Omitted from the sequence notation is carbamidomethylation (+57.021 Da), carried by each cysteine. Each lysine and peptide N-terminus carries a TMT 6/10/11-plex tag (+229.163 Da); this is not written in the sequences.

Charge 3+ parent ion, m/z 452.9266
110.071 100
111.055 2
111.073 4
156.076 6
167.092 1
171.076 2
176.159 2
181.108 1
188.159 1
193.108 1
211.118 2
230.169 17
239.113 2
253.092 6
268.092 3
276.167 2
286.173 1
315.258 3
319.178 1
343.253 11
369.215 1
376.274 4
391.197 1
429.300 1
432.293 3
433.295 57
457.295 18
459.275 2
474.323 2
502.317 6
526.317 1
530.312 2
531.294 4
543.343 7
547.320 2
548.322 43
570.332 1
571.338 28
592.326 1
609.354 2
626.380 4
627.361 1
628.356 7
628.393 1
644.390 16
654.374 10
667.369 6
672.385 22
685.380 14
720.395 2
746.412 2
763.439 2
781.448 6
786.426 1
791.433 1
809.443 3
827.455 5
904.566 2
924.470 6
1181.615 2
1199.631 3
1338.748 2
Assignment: LNNTHDGK (99%)
Modified residues: only the fixed ones
Chemical formula: C52[13C]8H99N15[15N]2O18
Precursor error: +1.2 ppm
Share of listed intensity explained: 83%
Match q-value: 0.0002
Source protein: Myosin motor domain-containing protein (NEMVEDRAFT_v1g4553, A7RUF9)
Position in protein: 27-34
Neutral mass: 1355.758 Da
Order taken from the database: none
Interpreted peaks:
110.071 100 imm. H
111.055 2 ?
111.073 4 imm. H 13C
156.076 6 ?
167.092 1 ?
171.076 2 ?
176.159 2 ?
181.108 1 ?
188.159 1 ?
193.108 1 ?
211.118 2 TH-CO internal
230.169 17 cleaved tag
239.113 2 TH internal
253.092 6 HD internal
268.092 3 ?
276.167 2 ?
286.173 1 ?
315.258 3 a1
319.178 1 ?
343.253 11 b1
369.215 1 ?
376.274 4 y1
391.197 1 ?
429.300 1 a2
432.293 3 ?
433.295 57 y2
457.295 18 b2
459.275 2 ?
474.323 2 ?
502.317 6 ?
526.317 1 ?
530.312 2 y3-H2O
531.294 4 y3-NH3
543.343 7 a3
547.320 2 ?
548.322 43 y3
570.332 1 ?
571.338 28 b3
592.326 1 ?
609.354 2 ?
626.380 4 ?
627.361 1 ?
628.356 7 ?
628.393 1 ?
644.390 16 a4
654.374 10 b4-H2O
667.369 6 y4-H2O
672.385 22 b4
685.380 14 y4
720.395 2 ?
746.412 2 ?
763.439 2 ?
781.448 6 a5
786.426 1 y5
791.433 1 b5-H2O
809.443 3 b5
827.455 5 ?
904.566 2 ?
924.470 6 b6
1181.615 2 ?
1199.631 3 ?
1338.748 2 ?

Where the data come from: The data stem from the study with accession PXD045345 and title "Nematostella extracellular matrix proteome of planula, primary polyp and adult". Sample species: Nematostella vectensis. The sample: material: decellularized mesoglea (extracellular matrix). Protease used: trypsin. Mass spectrometer used: Q Exactive.